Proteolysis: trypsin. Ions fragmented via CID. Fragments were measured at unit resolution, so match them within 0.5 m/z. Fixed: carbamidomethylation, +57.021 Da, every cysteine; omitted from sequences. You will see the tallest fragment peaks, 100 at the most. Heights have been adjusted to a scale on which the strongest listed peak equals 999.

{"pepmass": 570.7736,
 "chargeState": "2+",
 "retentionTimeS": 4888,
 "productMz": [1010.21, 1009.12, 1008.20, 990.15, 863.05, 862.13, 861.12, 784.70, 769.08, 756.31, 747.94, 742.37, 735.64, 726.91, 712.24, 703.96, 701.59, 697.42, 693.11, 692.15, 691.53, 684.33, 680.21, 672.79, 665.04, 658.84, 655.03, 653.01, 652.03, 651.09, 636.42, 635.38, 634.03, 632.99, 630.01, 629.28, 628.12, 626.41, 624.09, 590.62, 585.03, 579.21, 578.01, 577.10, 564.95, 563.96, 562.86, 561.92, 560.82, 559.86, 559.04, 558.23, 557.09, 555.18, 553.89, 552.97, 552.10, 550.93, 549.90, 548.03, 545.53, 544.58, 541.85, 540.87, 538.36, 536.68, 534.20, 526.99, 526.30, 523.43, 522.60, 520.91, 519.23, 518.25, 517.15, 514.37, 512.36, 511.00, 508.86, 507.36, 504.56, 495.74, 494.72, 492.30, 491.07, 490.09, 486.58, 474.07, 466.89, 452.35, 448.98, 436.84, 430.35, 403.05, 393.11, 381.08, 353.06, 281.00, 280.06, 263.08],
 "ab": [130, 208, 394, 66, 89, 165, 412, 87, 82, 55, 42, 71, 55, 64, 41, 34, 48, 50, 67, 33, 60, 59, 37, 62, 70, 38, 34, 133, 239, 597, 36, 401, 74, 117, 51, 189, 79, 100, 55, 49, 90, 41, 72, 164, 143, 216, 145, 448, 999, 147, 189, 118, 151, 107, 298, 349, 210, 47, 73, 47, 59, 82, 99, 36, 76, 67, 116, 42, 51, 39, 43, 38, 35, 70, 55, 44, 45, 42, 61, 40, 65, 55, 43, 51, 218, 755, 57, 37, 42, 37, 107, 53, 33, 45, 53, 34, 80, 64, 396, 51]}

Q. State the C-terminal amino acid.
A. Asparagine (N)

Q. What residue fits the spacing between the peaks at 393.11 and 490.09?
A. A residue mass of 97.05, that of proline (P), matches the observed gap of 96.98.

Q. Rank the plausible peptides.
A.
1) LMGFDSPIFN, almost certain

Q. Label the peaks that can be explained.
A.
m/z 280.06: y(2)
m/z 393.11: y(3)
m/z 490.09: y(4)
m/z 577.10: y(5)
m/z 692.15: y(6)
m/z 448.98: b(4)
m/z 563.96: b(5)
m/z 651.09: b(6)
m/z 861.12: b(8)
m/z 1008.20: b(9)
m/z 559.04: y(5)-H2O
m/z 632.99: b(6)-H2O
m/z 491.07: y(4) isotope
m/z 578.01: y(5) isotope
m/z 652.03: b(6) isotope
m/z 862.13: b(8) isotope
m/z 1009.12: b(9) isotope

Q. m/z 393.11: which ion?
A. The peak at m/z 393.11 is y(3): the last 3 residues (IFN), charge 1+.